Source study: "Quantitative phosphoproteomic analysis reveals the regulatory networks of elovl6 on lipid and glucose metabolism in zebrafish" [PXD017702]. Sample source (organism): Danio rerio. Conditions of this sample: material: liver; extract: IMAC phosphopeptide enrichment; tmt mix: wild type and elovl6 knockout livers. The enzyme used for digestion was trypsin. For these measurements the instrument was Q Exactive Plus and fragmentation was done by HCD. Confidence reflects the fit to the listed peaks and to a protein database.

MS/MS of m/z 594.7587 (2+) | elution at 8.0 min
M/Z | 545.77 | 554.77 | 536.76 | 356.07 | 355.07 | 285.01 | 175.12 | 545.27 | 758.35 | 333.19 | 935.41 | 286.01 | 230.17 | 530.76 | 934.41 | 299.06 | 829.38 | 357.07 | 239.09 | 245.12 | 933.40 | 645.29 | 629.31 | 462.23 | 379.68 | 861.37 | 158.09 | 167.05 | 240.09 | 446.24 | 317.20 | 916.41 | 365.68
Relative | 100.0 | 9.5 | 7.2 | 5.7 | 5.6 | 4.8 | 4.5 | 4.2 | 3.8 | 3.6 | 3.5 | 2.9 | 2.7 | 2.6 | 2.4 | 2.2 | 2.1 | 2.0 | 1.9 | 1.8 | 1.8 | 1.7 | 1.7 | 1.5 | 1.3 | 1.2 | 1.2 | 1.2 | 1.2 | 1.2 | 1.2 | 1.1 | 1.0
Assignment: [+229.1629]-SEGGS[+79.9663]EASR
Certainty: 99%
Next best: none close
Formula: C40[13C]4H75N13[15N]O22P | Calculated mass: 1187.5023 Da | Matched intensity: 67% | Cleavages seen: 5 of 8 | Protein: Ubiquitin carboxyl-terminal hydrolase (usp5, Q1MT86) | Residues: 773-781 | Neutral mass: 1187.503 Da | Order taken from the database: G3-S5, A7-S8
Peak labels: 545.77 parent-H3PO4++, 175.12 y(1), 758.35 b(6)-H3PO4, 333.19 y(3), 230.17 intact tag, 829.38 b(7)-H3PO4, 245.12 y(2)-NH3, 645.29 y(7)-H3PO4, 629.31 b(5)-H3PO4, 462.23 y(4), 158.09 y(1)-NH3, 446.24 b(2), 317.20 b(1), 916.41 b(8)-H3PO4